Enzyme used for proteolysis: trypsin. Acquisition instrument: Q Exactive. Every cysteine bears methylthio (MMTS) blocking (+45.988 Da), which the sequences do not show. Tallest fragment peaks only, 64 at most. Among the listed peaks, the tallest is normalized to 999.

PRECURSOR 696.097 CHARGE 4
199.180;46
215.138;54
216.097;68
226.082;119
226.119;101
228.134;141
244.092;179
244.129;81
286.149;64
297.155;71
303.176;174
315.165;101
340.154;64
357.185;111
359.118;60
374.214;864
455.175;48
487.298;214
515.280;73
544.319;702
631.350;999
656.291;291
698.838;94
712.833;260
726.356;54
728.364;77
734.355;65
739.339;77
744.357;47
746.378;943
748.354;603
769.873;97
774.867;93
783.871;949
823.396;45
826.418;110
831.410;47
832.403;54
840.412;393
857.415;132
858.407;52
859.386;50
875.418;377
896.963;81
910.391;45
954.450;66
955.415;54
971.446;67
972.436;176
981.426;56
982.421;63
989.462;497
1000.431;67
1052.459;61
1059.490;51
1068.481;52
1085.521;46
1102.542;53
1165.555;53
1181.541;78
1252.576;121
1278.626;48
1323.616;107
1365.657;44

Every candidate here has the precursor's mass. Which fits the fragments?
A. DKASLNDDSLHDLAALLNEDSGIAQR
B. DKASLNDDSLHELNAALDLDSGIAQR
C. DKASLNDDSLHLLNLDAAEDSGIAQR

The answer is A.

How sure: very high
Matched peaks:
int(NE-CO): 216.097
int(NE-H2O): 226.082
b2-H2O: 226.119
int(LN): 228.134
int(NE): 244.092
b2: 244.129
y2-NH3: 286.149
b3-H2O: 297.155
y2: 303.176
b3: 315.165
y3-NH3: 357.185
int(NED): 359.118
y3: 374.214
y4: 487.298
b5: 515.280
y5: 544.319
y6: 631.350
b12 2+: 656.291
b13 2+: 712.833
y7-H2O: 728.364
b7: 744.357
y7: 746.378
b14 2+: 748.354
b15-H2O 2+: 774.867
b15 2+: 783.871
b16-H2O 2+: 831.410
b16 2+: 840.412
y8-H2O: 857.415
y8: 875.418
b17 2+: 896.963
y9-H2O: 971.446
y9-NH3: 972.436
y9: 989.462
b10: 1059.490
y10-NH3: 1085.521
y10: 1102.542